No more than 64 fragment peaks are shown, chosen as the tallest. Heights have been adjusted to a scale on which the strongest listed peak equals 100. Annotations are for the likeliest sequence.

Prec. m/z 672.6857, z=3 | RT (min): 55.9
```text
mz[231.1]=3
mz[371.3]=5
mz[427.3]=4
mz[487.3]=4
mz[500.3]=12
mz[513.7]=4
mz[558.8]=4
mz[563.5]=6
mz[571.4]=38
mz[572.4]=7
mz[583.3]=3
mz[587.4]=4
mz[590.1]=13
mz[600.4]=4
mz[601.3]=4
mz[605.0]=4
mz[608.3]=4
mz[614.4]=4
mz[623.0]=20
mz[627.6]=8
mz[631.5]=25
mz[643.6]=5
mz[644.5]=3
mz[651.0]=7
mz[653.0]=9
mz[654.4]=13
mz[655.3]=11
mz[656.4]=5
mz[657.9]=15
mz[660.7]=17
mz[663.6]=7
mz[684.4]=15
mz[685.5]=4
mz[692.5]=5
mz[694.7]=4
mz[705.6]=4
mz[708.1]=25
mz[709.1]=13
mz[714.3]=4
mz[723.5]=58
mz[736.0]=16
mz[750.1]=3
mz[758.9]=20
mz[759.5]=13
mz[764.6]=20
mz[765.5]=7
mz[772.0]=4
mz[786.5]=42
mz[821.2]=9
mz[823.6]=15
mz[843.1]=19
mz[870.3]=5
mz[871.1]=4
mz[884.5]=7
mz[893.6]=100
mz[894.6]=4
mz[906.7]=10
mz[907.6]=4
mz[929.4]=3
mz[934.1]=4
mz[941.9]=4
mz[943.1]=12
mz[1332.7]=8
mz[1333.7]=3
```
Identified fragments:
y3 +PVR	371.3
y4 +E	500.3
y5 +A	571.4
y6 +I	684.4
y10^2+	563.5
y12^2+ +EE	692.5
y13^2+ +S	736.0
y14^2+ +T	786.5
y15^2+ +I	843.1
y16^2+ +T	893.6
y17^2+ +V	943.1
b2 +MV	231.1
b11^2+	631.5
b12 +A	1332.7
b13^2+ +I	723.5
b14^2+ +A	758.9
b15^2+ +E	823.6
b4-H2O	427.3
b12-H2O^2+	657.9
y5 13C	572.4
y6 13C	685.5
b12 13C	1333.7
Shortlist: {"MVTITSEEVRDAIAEPVR": "confident"}
PTMs: none; Formula: C85H146N24O30S; Theoretical neutral mass: 2015.0357 Da; Matched intensity: 58%; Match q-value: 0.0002; Residues whose order the peaks leave open: V9-D11, P16-R18

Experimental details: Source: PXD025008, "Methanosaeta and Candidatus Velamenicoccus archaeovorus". Sample conditions: run type: fraction series; organism: Methanosaeta and Candidatus Velamenicoccus archaeovorus (enrichment culture); material: cells; medium: methanogenic medium with limonene as carbon source; extract: 10 000 S pellet (10kS cells); fraction: gel slice 01. Peptides were produced with trypsin as the protease. Mass spectrometer LTQ Orbitrap Velos, fragmentation CID. Fragment tolerance: 0.5 m/z.